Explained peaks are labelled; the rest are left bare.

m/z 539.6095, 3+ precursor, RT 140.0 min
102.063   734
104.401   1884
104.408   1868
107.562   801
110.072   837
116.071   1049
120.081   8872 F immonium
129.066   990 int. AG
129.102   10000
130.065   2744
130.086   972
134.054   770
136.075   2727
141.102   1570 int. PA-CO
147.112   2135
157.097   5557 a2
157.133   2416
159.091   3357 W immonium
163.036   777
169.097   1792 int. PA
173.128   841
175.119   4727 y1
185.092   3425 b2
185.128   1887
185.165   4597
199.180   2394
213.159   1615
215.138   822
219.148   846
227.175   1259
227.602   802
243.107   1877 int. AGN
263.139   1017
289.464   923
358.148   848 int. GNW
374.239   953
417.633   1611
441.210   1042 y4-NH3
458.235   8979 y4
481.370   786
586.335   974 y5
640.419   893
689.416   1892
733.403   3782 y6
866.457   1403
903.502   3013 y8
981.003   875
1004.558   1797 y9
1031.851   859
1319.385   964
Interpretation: SPAGNWTGLFKPGER
Probability: 99%
Molecular formula: C73H109N21O21 | Bonds covered: 7 of 14 | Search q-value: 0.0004 | Measured neutral mass: 1615.807 Da | Residues whose order the peaks leave open: S1-P2, A3-W6, G8-L9, P12-E14

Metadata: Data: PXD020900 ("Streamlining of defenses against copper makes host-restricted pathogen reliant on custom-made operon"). In terms of species, the sample is from Bordetella bronchiseptica. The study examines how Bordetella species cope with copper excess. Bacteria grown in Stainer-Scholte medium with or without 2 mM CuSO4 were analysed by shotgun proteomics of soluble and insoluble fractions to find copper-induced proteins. Digestion of the proteins employed trypsin. Spectra were acquired on Q Exactive.